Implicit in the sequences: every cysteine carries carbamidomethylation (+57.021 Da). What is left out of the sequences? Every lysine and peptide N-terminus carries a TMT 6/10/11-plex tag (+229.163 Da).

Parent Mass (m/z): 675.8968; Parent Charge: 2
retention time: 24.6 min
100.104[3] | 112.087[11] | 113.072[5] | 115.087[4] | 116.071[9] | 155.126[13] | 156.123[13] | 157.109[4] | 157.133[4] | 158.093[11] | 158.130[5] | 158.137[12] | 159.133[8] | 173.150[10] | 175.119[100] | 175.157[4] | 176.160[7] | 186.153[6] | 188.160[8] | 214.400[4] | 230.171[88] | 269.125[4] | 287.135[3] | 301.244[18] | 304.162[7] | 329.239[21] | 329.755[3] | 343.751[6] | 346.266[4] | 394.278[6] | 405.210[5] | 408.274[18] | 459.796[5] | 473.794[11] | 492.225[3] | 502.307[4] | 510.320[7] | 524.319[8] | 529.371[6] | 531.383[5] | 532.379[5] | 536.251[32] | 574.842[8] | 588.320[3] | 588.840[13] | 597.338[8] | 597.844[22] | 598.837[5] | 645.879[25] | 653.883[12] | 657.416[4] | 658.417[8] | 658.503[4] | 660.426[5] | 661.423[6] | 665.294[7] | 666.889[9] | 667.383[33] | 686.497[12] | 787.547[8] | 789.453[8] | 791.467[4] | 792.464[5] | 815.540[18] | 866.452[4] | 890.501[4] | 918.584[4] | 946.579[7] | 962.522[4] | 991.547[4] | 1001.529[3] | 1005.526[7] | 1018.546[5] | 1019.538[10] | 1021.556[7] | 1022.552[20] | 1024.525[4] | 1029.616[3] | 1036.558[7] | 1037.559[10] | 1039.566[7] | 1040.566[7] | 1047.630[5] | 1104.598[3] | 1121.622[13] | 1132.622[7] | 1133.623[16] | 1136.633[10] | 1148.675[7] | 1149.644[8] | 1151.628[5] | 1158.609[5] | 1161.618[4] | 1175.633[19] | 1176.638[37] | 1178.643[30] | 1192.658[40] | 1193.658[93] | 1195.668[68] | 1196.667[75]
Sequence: VKEMTER [0.99]
Elemental formula: C52[13C]8H105N13[15N]2O17S; Error: +3.5 ppm; Order not fixed by the main ion series: none
Assignments: 175.12 y1 | 230.17 cleaved tag | 667.38 precursor-NH3++ | 536.25 y4 | 329.24 b1 | 1022.55 y6 | 815.54 b3 | 301.24 a1 | 588.84 b6++ | 686.50 b2 | 473.79 b4++ | 158.09 y1-NH3 | 112.09 Imm-R-NH3 | 666.89 precursor-H2O++ | 787.55 a3 | 524.32 b5++ | 946.58 b4 | 1005.53 y6-NH3 | 304.16 y2 | 665.29 y5 | 405.21 y3 | 1047.63 b5 | 918.58 a4 | 157.11 y1-H2O | 658.50 a2 | 287.14 y2-NH3 | 1029.62 b5-H2O

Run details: The sample material stems from Mus musculus. Sample details: material: skeletal muscle. Protease used: trypsin. Spectra were acquired on Q Exactive HF.